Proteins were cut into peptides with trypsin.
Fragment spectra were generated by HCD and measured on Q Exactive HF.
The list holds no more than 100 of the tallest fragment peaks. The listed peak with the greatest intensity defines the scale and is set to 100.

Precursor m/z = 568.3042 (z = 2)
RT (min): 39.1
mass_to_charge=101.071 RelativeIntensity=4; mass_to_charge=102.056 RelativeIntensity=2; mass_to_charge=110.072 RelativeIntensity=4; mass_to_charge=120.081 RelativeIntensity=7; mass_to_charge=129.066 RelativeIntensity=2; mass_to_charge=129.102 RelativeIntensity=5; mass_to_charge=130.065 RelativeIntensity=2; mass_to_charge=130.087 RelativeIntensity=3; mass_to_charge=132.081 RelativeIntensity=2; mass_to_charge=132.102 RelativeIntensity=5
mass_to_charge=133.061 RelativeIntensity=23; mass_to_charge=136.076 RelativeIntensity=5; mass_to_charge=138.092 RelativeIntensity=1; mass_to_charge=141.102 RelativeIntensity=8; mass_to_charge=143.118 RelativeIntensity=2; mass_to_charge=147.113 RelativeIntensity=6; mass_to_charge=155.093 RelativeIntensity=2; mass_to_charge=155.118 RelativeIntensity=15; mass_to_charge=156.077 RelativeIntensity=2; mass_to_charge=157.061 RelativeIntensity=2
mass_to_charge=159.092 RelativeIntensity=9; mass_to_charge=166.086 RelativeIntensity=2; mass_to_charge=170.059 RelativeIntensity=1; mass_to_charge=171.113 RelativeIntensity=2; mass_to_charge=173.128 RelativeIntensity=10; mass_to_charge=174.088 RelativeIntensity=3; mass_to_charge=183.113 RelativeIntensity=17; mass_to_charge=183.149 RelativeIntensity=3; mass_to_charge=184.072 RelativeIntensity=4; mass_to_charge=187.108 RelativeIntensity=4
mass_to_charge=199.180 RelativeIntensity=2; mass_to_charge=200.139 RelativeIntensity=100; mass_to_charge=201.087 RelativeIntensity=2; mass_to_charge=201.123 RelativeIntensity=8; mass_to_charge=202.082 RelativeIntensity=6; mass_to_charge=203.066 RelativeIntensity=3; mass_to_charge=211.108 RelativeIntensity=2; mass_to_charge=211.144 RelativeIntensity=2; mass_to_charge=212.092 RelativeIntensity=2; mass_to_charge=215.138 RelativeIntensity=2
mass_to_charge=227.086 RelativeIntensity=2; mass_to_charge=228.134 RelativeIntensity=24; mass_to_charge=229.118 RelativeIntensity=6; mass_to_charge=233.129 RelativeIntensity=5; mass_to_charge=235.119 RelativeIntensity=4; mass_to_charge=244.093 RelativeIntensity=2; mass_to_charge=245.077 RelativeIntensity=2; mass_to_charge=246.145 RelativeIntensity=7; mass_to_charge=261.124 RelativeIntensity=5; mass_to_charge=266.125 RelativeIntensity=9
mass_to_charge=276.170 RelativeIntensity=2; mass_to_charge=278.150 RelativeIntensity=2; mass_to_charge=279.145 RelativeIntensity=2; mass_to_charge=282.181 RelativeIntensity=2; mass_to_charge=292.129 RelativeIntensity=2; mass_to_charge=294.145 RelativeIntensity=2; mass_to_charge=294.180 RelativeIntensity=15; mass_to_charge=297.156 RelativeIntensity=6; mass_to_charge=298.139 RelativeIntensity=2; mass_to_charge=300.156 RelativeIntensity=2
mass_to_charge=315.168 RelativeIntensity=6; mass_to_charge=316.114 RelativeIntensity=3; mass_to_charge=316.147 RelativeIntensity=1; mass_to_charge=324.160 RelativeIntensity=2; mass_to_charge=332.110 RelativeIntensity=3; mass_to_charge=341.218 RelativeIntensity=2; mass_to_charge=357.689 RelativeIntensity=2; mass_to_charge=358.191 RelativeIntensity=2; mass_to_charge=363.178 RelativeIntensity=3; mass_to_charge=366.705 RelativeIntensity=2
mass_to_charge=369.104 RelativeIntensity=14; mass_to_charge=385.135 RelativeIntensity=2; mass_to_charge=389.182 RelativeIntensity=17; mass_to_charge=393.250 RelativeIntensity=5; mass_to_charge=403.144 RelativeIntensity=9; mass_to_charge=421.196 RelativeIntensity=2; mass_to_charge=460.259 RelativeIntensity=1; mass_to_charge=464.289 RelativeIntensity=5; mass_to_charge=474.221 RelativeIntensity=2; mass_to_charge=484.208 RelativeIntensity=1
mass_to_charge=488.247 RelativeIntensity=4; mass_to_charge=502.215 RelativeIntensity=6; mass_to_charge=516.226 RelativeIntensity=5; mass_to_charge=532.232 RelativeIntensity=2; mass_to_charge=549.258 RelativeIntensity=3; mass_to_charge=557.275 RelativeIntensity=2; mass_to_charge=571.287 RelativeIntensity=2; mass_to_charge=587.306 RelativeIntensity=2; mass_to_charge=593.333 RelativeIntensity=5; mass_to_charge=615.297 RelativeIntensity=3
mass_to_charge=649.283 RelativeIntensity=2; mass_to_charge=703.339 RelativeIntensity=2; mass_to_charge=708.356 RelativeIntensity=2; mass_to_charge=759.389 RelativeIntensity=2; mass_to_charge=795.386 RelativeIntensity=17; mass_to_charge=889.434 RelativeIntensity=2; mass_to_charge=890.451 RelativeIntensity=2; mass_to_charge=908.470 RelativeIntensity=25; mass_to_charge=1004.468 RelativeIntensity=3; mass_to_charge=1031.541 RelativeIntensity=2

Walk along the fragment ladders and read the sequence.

Since the precursor at m/z 568.3042 has charge 2+, its neutral mass is 1134.594 Da.

y ions, from the C-terminus, starting at water plus a proton (19.018):
y1 147.113: +128.095 = K
y2 294.180: +147.067 = F
y3 393.250: +99.070 = V
y4 464.289: +71.039 = A
y5 593.333: +129.044 = E
y6 708.356: +115.023 = D
y7 795.386: +87.030 = S
y8 908.470: +113.084 = L/I
From the last y ion to the whole peptide (MH+): 227.13 = a gap that may be A + R, or L/I + N, or Q + V (this step gives no order)

b series | from N-terminus | start H+ (1.007):
b2 228.134: +227.127 = a gap that may be A + R, or L/I + N, or Q + V (this step gives no order)
b3 341.218: +113.084 = L/I

From these steps alone: {227.127}LSDEAVFK. Each L may be isoleucine.

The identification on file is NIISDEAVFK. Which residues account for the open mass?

227.127: NI, 227.127 by calculation
Its calculated mass is 1134.592 Da, and the precursor gives 1134.594.

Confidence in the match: very strong, 99%
Labelled peaks: [(102.056, "immonium E"), (120.081, "immonium F"), (129.102, "y1-H2O"), (130.087, "y1-NH3"), (147.113, "y1"), (200.139, "a2"), (211.108, "b2-NH3"), (228.134, "b2"), (276.170, "y2-H2O"), (294.180, "y2"), (300.156, "EAV internal"), (316.114, "DEA internal"), (332.110, "SDE internal"), (341.218, "b3"), (393.250, "y3"), (403.144, "SDEA internal"), (464.289, "y4"), (593.333, "y5"), (708.356, "y6"), (795.386, "y7"), (908.470, "y8")]